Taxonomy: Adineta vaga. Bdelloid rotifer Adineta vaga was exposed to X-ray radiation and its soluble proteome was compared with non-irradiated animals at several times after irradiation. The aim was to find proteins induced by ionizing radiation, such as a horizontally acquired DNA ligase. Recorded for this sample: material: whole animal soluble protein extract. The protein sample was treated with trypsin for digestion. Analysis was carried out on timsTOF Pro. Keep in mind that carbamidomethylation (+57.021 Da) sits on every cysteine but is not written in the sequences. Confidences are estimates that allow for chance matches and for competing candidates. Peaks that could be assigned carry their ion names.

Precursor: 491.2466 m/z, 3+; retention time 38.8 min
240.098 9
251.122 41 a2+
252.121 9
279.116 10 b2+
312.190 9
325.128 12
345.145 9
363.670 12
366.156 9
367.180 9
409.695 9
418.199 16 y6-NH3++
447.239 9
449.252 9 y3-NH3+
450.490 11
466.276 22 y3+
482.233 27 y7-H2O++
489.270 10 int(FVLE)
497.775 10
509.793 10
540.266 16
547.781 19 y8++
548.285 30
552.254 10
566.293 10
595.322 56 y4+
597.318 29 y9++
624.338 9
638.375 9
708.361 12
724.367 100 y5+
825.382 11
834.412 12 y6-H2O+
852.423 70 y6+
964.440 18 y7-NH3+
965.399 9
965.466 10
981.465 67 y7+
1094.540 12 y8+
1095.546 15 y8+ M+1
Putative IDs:
1. MFVLEQEEYKR | 99%
Formula: C66H102N16O20S; Calculated mass: 1470.7177 Da; Error: +0.2 ppm; Bonds covered: 7 of 10; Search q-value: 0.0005; Measured neutral mass: 1470.718 Da